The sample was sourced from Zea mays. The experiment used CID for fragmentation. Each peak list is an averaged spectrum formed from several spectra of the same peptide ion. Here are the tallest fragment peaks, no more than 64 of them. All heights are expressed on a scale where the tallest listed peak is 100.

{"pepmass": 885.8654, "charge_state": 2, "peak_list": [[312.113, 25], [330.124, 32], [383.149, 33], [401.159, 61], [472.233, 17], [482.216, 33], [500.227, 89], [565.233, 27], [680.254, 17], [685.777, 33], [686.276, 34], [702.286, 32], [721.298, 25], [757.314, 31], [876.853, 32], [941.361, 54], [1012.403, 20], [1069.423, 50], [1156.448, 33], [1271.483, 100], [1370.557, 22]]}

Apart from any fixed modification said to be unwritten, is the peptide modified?
The answer is yes: deamidation on N6.

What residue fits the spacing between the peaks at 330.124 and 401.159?
A gap of 71.035 fits alanine (A), residue mass 71.037.

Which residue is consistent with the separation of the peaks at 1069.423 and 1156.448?
A gap of 87.025 fits serine (S), residue mass 87.032.

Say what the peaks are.
565.233 y5, 680.254 y6, 941.361 y9, 1012.403 y10, 1069.423 y11, 1156.448 y12, 1271.483 y13, 1370.557 y14, 685.777 y14^2, 721.298 y15^2, 330.124 b3, 401.159 b4, 500.227 b5, 702.286 b7, 312.113 b3-H2O, 383.149 b4-H2O, 482.216 b5-H2O, 472.233 a5, 876.853 parent-H2O^2, 686.276 y14^2 13C

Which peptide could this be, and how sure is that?
1) EEAAVN[Deamidated]SGAGGFDGDMSR 99%

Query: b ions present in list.
b3, b4, b5 and b7.